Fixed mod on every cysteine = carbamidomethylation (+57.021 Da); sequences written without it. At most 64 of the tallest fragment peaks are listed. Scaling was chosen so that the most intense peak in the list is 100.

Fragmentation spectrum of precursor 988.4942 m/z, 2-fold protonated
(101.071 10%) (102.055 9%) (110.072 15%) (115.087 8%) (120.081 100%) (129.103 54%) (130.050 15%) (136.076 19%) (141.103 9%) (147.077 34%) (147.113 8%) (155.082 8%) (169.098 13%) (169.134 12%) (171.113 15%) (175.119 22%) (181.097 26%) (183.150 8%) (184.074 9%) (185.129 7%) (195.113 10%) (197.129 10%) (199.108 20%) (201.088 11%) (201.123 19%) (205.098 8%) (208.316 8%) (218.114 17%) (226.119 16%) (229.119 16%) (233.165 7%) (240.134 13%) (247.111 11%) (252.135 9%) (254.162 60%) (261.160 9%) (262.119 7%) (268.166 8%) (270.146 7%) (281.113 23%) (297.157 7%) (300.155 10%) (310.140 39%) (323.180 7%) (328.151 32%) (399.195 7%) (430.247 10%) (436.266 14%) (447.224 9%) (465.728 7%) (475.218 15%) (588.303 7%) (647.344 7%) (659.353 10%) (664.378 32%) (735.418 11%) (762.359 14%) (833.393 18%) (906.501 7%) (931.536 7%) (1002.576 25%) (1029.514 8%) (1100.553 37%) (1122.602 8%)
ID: RPS(ph)ILDAPVAPTEFLAAQ 99%
Modified residues: phosphorylation on S3; Theoretical neutral mass: 1974.9816 Da; Precursor mass error: -3.9 ppm; From protein: Serine/threonine-protein kinase TOR (NCU05608, Q7S6V7); Observed mass: 1974.974 Da; Cleavage: one end was not made by the enzyme; Residues whose order the peaks leave open: R1-P2, S3-D6, P8-V9, P11-A16
Identified fragments: Imm-Q (101.071) | Imm-E (102.055) | Imm-F (120.081) | y1-NH3 (130.050) | y1 (147.077) | y2-NH3 (201.088) | y2 (218.114) | int APT-H2O (252.135) | b2 (254.162) | int APV (268.166) | int APT (270.146) | int LDA (300.155) | int PTE-H2O (310.140) | b3-H3PO4 (323.180) | int PTE (328.151) | b4-H3PO4 (436.266) | int PTEF (475.218) | int PTEFL (588.303) | b6-H3PO4 (664.378) | b7-H3PO4 (735.418) | b6 (762.359) | b7 (833.393) | b9-H3PO4 (931.536) | b10-H3PO4 (1002.576) | b9 (1029.514) | b10 (1100.553)

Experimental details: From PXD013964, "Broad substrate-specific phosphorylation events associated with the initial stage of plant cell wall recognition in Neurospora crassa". The specimen is from Neurospora crassa. enzyme=trypsin. Spectra were acquired on Q Exactive.